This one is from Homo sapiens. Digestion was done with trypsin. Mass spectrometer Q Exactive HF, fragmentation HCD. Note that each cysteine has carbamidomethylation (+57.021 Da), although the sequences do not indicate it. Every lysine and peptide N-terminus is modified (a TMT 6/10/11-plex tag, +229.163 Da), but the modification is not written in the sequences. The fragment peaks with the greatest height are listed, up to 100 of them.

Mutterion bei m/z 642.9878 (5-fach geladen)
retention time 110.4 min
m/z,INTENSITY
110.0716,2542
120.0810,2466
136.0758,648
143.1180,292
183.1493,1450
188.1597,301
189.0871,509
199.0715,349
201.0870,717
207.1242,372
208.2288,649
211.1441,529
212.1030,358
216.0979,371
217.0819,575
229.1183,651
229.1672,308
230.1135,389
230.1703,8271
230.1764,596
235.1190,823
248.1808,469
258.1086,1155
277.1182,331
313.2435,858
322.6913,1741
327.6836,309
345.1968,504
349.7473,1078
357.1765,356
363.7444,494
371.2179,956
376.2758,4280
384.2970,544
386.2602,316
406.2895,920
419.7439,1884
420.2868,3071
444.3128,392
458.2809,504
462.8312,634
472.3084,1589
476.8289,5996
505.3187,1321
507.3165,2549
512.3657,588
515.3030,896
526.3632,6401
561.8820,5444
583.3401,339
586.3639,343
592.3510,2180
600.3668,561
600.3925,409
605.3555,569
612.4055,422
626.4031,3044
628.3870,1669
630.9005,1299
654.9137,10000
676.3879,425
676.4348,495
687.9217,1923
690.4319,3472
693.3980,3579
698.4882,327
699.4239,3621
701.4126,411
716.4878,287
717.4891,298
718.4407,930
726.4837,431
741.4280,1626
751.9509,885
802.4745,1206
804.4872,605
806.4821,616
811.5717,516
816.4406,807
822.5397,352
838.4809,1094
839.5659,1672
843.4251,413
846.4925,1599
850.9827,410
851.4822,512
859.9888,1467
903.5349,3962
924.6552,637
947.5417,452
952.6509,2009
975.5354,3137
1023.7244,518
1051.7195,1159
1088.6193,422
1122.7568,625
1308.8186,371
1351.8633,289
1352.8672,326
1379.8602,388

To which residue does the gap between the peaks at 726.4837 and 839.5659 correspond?
That is a gap of 113.0822, so it matches leucine or isoleucine (L/I) (residue mass 113.0841).

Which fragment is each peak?
376.28 is y1 +K; 505.32 is y2 +E; 592.35 is y3 +S; 693.40 is y4 +T; 806.48 is y5 +I; 903.53 is y6 +P; 630.90 is y7(2+) +K; 687.92 is y8(2+) +N; 751.95 is y9(2+) +Q; 802.47 is y10(2+) +T; 859.99 is y11(2+) +D; 726.48 is b4; 363.74 is b4(2+); 839.57 is b5 +I; 420.29 is b5(2+); 952.65 is b6 +I; 476.83 is b6(2+); 1051.72 is b7 +V; 526.36 is b7(2+); 1122.76 is b8 +A; 561.88 is b8(2+); 626.40 is b9(2+) +E; 1308.82 is b10 +G; 654.91 is b10(2+); 1379.86 is b11 +A; 690.43 is b11(2+); 804.49 is b13(2+) +ID; 850.98 is y11-18(2+); 851.48 is y11-17(2+); 822.54 is b5-17; 846.49 is b14-17(2+); 698.49 is a4; 811.57 is a5; 924.66 is a6; 1023.72 is a7; 1351.86 is a11; 183.15 is int. PI-28; 189.09 is int. TS; 199.07 is int. DT-18; 201.09 is int. AE; 211.14 is int. PI; 212.10 is int. TQ-18; 217.08 is int. DT; 229.12 is int. ID; 230.11 is int. TQ; 258.11 is int. AEG; 357.18 is int. VAEG; 444.31 is int. NK-28; 472.31 is int. NK; 600.37 is int. QNK; 701.41 is int. TQNK; 230.17 is intact tag; 1352.87 is a11+i

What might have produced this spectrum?
RLNIIIVAEGAIDTQNKPITSEK (very high)

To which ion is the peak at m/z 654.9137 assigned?
The identity of the m/z 654.9137 peak is b10(2+): the first 10 residues (RLNIIIVAEG), charge 2+.

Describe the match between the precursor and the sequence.
We calculate m/z 642.9864, so the error is +2.2 ppm.

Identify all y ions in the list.
y1, y2, y3, y4, y5, y6, y7, y8, y9, y10 and y11.

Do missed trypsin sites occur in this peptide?
1 found, after R1.